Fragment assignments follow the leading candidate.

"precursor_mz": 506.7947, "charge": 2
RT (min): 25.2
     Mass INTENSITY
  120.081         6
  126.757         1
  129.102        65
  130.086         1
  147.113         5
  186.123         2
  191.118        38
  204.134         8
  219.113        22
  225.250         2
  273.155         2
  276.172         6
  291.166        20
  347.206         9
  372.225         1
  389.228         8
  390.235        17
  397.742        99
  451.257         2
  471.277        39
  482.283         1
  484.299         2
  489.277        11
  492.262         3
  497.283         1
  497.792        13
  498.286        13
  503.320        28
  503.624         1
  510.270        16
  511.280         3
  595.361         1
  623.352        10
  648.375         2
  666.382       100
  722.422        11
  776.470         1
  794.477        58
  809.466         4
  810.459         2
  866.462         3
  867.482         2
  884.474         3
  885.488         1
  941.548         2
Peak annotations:
147.113 → y1 +K
204.134 → y2 +G
291.166 → y3 +S
390.235 → y4 +V
503.320 → y5 +I
666.382 → y6 +Y
794.477 → y7 +K
397.742 → y7 2+
941.548 → y8 +F
471.277 → y8 2+
219.113 → b2 +AF
347.206 → b3 +K
510.270 → b4 +Y
623.352 → b5 +I
722.422 → b6 +V
129.102 → y1-H2O
130.086 → y1-NH3
186.123 → y2-H2O
273.155 → y3-H2O
372.225 → y4-H2O
648.375 → y6-H2O
776.470 → y7-H2O
389.228 → y7-NH3 2+
492.262 → b4-H2O
191.118 → a2
595.361 → a5
497.792 → p-H2O 2+
498.286 → p-NH3 2+
276.172 → FK internal
120.081 → imm F
Sequence: AFKYIVSGK (prob. 0.99)
Molecular formula: C49H77N11O12
Precursor mass error: -0.5 ppm
Bond coverage: 8 of 8
Precursor neutral mass: 1011.575 Da
Residues the ladder does not order: none

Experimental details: Sample details: run type: standard. These are HCD spectra. These are synthetic peptides, not a digest.